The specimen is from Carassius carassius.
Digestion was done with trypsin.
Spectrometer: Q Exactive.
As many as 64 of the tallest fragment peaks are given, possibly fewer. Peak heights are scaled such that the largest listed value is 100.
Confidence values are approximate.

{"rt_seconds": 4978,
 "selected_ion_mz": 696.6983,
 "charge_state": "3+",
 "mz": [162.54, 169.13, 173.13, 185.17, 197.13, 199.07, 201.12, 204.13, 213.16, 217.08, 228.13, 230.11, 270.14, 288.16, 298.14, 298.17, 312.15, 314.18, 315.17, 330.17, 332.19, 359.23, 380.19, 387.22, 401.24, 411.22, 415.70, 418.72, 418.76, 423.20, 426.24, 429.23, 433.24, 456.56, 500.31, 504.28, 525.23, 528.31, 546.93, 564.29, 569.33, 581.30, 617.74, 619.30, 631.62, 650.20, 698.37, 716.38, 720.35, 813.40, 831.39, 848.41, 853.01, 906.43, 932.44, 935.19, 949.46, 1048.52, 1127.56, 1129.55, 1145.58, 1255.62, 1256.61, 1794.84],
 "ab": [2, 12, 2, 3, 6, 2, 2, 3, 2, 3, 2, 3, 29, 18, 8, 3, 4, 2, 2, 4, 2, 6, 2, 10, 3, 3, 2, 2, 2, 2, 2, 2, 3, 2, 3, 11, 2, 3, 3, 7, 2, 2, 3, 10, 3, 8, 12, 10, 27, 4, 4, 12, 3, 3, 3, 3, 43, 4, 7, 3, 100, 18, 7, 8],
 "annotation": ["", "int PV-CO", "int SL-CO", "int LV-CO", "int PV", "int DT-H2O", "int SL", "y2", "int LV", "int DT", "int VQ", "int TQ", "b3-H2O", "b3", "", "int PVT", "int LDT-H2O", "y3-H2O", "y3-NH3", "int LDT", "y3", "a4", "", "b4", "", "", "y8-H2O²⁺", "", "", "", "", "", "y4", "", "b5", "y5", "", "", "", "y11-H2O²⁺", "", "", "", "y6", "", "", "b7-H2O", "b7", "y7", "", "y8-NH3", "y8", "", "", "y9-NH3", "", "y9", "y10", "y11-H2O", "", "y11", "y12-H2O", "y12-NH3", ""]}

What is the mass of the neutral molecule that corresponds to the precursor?
(m/z − 1.00728) × 3 = 2087.073 Da.

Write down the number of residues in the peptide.
It has 20 residues.

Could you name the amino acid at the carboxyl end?
K, that is, lysine.

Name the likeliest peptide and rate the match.
SSLVLDTVQPVTQTDATQGK
Assignment confidence: almost certain

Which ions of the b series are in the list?
b3, b4, b5 and b7.

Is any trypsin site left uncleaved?
There are none.

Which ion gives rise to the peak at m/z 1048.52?
The peak at m/z 1048.52 is y10: the last 10 residues (VTQTDATQGK), charge 1+.

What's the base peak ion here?
It is y11 at m/z 1145.58: the last 11 residues (PVTQTDATQGK), charge 1+.